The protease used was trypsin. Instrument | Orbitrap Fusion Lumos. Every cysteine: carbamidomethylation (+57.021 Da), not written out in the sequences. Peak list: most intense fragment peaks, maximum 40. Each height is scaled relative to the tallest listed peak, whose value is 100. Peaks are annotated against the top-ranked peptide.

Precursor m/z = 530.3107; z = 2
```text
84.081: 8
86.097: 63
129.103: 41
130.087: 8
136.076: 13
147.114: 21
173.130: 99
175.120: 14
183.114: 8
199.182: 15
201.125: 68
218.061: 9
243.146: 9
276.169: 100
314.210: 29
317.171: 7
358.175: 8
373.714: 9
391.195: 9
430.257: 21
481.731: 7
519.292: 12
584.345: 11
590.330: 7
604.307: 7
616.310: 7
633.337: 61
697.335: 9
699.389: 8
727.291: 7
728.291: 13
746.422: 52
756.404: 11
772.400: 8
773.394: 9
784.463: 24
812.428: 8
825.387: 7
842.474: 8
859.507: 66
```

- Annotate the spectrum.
  y1 (175.120) | y2 (276.169) | y3 (391.195) | y4 (519.292) | y5 (633.337) | y5^2 (317.171) | y6 (746.422) | y6^2 (373.714) | y7 (859.507) | y7^2 (430.257) | b2 (201.125) | b3 (314.210) | b7 (784.463) | y5-NH3 (616.310) | y7-NH3 (842.474) | b2-H2O (183.114) | a2 (173.130) | NK internal (243.146) | NKD internal (358.175) | imm(K-NH3) (84.081) | imm(L/I) (86.097)

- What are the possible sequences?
  SILINKDTR, probability 99%

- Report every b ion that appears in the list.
  b2, b3 and b7.